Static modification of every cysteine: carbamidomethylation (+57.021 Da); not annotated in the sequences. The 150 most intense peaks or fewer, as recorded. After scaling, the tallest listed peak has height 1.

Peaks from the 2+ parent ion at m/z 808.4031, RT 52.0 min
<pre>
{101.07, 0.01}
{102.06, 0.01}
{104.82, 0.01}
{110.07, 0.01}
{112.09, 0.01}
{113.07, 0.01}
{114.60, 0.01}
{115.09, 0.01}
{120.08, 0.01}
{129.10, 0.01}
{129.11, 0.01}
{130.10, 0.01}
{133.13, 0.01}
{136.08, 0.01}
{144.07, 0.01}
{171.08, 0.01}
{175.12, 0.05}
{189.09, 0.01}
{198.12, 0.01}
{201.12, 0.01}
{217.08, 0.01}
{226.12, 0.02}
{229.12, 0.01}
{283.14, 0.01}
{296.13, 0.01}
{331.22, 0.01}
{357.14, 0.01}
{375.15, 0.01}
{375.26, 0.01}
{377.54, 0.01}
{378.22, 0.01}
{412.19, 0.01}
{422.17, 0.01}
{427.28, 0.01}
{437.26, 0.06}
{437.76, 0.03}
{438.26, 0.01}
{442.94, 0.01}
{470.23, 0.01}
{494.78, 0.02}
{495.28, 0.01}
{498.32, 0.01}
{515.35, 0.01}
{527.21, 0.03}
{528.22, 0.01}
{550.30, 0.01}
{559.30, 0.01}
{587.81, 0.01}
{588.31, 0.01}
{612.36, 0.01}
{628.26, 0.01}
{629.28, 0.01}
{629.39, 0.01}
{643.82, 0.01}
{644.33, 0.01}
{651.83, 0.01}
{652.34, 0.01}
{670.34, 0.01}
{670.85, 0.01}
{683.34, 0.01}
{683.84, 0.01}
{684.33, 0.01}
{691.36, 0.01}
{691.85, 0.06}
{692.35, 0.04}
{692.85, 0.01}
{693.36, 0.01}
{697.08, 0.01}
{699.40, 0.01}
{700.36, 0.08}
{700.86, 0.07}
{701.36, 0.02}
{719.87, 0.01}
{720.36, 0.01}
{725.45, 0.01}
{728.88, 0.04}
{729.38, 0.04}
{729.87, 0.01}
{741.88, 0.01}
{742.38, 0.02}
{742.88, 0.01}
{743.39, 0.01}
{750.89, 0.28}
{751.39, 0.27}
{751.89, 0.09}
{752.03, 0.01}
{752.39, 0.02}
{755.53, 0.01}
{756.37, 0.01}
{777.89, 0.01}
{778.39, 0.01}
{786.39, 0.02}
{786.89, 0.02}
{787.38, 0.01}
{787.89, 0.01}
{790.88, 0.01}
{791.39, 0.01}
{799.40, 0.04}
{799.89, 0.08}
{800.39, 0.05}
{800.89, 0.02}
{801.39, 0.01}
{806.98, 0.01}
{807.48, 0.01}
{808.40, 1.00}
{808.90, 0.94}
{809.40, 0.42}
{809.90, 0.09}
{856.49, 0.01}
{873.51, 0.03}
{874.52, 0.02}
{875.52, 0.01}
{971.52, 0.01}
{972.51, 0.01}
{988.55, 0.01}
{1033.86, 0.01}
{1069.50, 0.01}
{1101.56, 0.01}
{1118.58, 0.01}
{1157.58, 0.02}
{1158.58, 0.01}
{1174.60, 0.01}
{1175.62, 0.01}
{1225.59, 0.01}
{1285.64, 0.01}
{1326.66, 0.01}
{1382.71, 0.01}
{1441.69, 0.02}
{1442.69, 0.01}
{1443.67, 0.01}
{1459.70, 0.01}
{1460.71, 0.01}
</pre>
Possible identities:
* DTPQGEDMLNAIRR, 99%
Mods: none
Mass error: +8.2 ppm
Explained intensity: 93%
Source protein: Protein MTSS 1 (MTSS1, O43312)
Protein positions: 724-737
Species: Homo sapiens
Measured neutral mass: 1614.792 Da
Residues whose order the peaks leave open: M8-L9, A11-I12
Assigned peaks: 175.12 y1, 331.22 y2, 515.35 y4, 629.39 y5, 873.51 y7, 437.26 y7^2, 494.78 y8^2, 559.30 y9^2, 1174.60 y10, 587.81 y10^2, 651.83 y11^2, 700.36 y12^2, 750.89 y13^2, 217.08 b2, 628.26 b6, 1441.69 b13, 427.28 y3-17, 498.32 y4-17, 612.36 y5-17, 725.45 y6-17, 856.49 y7-17, 971.52 y8-17, 1157.58 y10-17, 1285.64 y11-17, 1382.71 y12-17, 691.36 y12-18^2, 691.85 y12-17^2, 741.88 y13-18^2, 742.38 y13-17^2, 296.13 b3-18, 189.09 a2, 799.40 parent-18^2, 799.89 parent-17^2, 808.40 parent^2, 198.12 internal PQ-28, 226.12 internal PQ, 283.14 internal PQG, 412.19 internal PQGE, 527.21 internal PQGED, 101.07 Imm-Q, 102.06 Imm-E, 112.09 Imm-R-17, 129.11 Imm-R, 437.76 y7^2 iso1, 438.26 y7^2 iso2, 495.28 y8^2 iso1, 528.22 internal PQGED iso1, 588.31 y10^2 iso1, 652.34 y11^2 iso1, 692.35 y12-17^2 iso1, 692.85 y12-17^2 iso2, 693.36 y12-17^2 iso3, 700.86 y12^2 iso1, 701.36 y12^2 iso2, 742.88 y13-17^2 iso1, 751.39 y13^2 iso1, 751.89 y13^2 iso2, 752.39 y13^2 iso3, 800.39 parent-17^2 iso1, 800.89 parent-17^2 iso2, 801.39 parent-17^2 iso3, 808.90 parent^2 iso1, 809.40 parent^2 iso2, 809.90 parent^2 iso3, 874.52 y7 iso1, 875.52 y7 iso2, 972.51 y8-17 iso1, 1158.58 y10-17 iso1, 1442.69 b13 iso1

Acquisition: The material is from Homo sapiens. The sample: extract: whole proteome; method: triplex SILAC (light/medium/heavy), basic reversed-phase fractionation, Q Exactive; silac mix: light DMSO, medium lenalidomide 1 uM, heavy lenalidomide 10 uM; fraction: 23. The protein sample was treated with trypsin for digestion. The method of fragmentation was HCD.